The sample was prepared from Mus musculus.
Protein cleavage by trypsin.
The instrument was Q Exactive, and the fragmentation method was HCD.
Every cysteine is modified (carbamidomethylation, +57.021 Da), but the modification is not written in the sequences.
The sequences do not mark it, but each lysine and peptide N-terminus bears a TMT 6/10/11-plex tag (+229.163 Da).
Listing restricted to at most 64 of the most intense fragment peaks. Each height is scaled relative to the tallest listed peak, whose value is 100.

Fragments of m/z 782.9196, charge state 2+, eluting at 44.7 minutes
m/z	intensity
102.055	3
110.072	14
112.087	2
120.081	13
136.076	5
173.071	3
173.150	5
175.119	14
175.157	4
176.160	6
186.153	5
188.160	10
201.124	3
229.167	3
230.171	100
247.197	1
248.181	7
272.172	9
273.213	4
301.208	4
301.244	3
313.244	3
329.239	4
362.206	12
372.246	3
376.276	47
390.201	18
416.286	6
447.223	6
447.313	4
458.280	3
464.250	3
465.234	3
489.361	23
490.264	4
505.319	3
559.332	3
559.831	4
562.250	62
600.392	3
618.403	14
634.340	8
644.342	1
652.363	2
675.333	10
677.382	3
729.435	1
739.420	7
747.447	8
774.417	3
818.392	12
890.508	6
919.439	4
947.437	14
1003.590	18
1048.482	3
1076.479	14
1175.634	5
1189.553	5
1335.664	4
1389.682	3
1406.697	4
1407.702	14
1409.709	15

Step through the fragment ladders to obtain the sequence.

The neutral mass calculated from the precursor m/z 782.9196 and charge 2+ is 1563.825 Da.

For the y series, read from the C-terminus and start from water plus a proton (19.018):
y1 376.276: +357.258 = K(+229.16)
y2 489.361: +113.085 = L/I
y3 618.403: +129.042 = E
y4 747.447: +129.044 = E
y5 890.508: +143.061 = E(+14.02)
y6 1003.590: +113.082 = L/I
y8 1175.634: +172.044 = a gap that could be D + G
Taking the last y ion from MH+ leaves 389.20 = C(+57.02) with the terminal +229.16

b fragments, read from the N-terminus, starting with one proton (1.007):
b1 390.201: +389.194 = C(+57.02) with the terminal +229.16
b2 447.223: +57.022 = G
b3 562.250: +115.027 = D
b4 675.333: +113.083 = L/I
b5 818.392: +143.059 = E(+14.02)
b6 947.437: +129.045 = E
b7 1076.479: +129.042 = E
b8 1189.553: +113.074 = L/I
Step from the final b ion to the whole peptide (MH+ - H2O): 357.27 = K(+229.16)

So the match is CGDLE(me)EELK, and its mass works out to 1563.822 Da. Note that the steps do not separate L from I.

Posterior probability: 90%
Assignments:
102.055 → immonium E
230.171 → cleaved tag
362.206 → a1
376.276 → y1
390.201 → b1
447.223 → b2
489.361 → y2
562.250 → b3
600.392 → y3-H2O
618.403 → y3
675.333 → b4
729.435 → y4-H2O
747.447 → y4
818.392 → b5
890.508 → y5
919.439 → a6
947.437 → b6
1003.590 → y6
1048.482 → a7
1076.479 → b7
1175.634 → y8
1189.553 → b8